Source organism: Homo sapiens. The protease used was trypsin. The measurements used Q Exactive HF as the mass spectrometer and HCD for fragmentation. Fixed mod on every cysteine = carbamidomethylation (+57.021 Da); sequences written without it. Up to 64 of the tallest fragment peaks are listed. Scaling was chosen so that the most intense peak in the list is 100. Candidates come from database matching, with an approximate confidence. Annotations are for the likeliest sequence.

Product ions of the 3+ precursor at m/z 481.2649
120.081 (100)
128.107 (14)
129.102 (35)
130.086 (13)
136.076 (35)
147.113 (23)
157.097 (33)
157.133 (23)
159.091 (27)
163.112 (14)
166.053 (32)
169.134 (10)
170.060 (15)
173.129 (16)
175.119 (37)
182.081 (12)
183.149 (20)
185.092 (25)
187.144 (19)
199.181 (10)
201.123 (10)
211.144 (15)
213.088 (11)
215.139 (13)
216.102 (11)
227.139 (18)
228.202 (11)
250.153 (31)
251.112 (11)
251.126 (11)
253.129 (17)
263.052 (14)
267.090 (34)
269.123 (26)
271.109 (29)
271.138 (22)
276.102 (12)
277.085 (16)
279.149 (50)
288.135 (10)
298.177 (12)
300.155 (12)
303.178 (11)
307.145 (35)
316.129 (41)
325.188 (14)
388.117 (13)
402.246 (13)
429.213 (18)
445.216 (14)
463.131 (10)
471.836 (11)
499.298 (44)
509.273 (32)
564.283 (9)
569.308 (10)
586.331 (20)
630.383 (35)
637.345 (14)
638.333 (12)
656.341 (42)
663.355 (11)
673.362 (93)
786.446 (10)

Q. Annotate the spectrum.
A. 175.119 -> y1 +R, 303.178 -> y2 +Q, 402.246 -> y3 +V, 499.298 -> y4 +P, 250.153 -> y4++, 586.331 -> y5 +S, 673.362 -> y6 +S, 786.446 -> y7 +L, 185.092 -> b2 +SP, 509.273 -> b5 +PLN, 656.341 -> b6 +F, 569.308 -> y5-NH3, 638.333 -> b6-H2O, 157.097 -> a2, 325.188 -> internal PLN, 120.081 -> Imm-F

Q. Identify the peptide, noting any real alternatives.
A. SPPLNFLSSPVQR
Reliability: 99%